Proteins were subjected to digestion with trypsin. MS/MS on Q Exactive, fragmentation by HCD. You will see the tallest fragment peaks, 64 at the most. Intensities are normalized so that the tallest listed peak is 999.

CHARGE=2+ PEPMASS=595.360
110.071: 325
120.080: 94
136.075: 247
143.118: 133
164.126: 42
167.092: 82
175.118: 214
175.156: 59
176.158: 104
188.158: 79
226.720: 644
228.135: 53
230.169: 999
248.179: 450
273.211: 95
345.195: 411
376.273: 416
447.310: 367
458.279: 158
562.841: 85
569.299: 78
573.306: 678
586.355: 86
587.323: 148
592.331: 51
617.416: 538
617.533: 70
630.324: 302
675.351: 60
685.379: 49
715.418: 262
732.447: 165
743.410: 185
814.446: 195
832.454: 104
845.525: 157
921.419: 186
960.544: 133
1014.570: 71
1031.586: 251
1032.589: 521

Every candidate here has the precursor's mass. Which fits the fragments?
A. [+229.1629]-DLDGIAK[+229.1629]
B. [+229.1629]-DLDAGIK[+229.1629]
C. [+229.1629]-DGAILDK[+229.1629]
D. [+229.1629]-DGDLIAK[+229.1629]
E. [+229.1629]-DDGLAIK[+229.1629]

(A)
The counts of b and y ions that match are 11 for A, 8 for B, 5 for C, 7 for D and 5 for E.

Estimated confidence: 99%
Labelled peaks:
376.273 → y1
447.310 → y2
617.416 → y4
732.447 → y5
845.525 → y6
345.195 → b1
458.279 → b2
573.306 → b3
630.324 → b4
743.410 → b5
814.446 → b6
715.418 → y5-17
586.355 → precursor-18^2
230.169 → cleaved tag